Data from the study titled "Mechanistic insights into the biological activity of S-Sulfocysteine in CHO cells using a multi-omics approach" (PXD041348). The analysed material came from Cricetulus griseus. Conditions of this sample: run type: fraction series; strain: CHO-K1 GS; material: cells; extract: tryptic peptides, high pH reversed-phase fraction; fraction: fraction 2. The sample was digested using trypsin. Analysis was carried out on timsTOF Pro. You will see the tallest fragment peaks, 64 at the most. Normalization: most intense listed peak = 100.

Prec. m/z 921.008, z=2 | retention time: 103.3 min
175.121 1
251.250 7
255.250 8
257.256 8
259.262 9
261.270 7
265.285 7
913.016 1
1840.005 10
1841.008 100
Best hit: [+304.2071]-YSELSTAQQQLIR - weak, 60% or anything else - weak, 40%
Precursor neutral mass: 1840.001 Da
Fragment ions: 175.121 y1, 1841.008 precursor